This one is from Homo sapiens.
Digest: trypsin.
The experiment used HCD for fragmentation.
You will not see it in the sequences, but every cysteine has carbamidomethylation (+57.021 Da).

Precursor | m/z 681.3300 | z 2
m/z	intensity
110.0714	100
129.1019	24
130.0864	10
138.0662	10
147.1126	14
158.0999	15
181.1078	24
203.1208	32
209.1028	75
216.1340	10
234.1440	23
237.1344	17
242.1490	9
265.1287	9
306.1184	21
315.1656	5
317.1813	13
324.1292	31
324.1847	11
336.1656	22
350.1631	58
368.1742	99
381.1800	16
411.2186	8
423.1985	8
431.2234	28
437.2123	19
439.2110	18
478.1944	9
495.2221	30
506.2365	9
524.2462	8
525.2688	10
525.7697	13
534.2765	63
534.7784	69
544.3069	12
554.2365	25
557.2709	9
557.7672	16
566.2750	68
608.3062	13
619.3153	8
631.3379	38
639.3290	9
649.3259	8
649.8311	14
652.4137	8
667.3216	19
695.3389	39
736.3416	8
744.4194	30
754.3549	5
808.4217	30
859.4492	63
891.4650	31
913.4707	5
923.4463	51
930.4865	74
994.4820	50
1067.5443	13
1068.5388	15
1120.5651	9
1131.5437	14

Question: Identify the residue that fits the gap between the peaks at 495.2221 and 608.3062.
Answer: The spacing of 113.0841 matches leucine or isoleucine (L/I), whose residue mass is 113.0841.

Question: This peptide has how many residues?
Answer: Residue count: 12.

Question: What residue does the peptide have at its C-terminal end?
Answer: Lysine, i.e. K.

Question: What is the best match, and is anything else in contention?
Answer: MVHADISINM[Oxidation]SK, 99%

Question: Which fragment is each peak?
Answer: y1 = 147.1126 | y2 = 234.1440 | y3 = 381.1800 | y4 = 495.2221 | y5 = 608.3062 | y6 = 695.3389 | y7 = 808.4217 | y8 = 923.4463 | y9 = 994.4820 | y10 = 1131.5437 | y10 2+ = 566.2750 | b3 = 368.1742 | b4 = 439.2110 | b5 = 554.2365 | b6 = 667.3216 | b7 = 754.3549 | y1-H2O = 129.1019 | y1-NH3 = 130.0864 | y2-H2O = 216.1340 | y3-CH4SO = 317.1813 | y4-CH4SO = 431.2234 | y4-NH3 = 478.1944 | y5-CH4SO = 544.3069 | y6-CH4SO = 631.3379 | y7-CH4SO = 744.4194 | y8-CH4SO = 859.4492 | y9-CH4SO = 930.4865 | y10-CH4SO = 1067.5443 | y10-CH4SO 2+ = 534.2765 | y10-H2O 2+ = 557.2709 | y10-NH3 2+ = 557.7672 | b3-H2O = 350.1631 | b7-H2O = 736.3416 | a2 = 203.1208 | a4 = 411.2186 | a6 = 639.3290 | precursor-CH4SO 2+ = 649.3259 | internal-HA-CO = 181.1078 | internal-HA = 209.1028 | internal-VH = 237.1344 | internal-SIN = 315.1656 | internal-HAD = 324.1292 | internal-VHAD = 423.1985 | internal-HADI = 437.2123 | imm H = 110.0714 | y10-CH4SO 2+ isotope = 534.7784 | y10-CH4SO isotope = 1068.5388

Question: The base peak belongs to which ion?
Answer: The peak at m/z 110.0714 is assigned to imm H, which represents the immonium ion of histidine.

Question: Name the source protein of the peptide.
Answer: Ectodysplasin-A (EDA, Q92838), residues 364 to 375.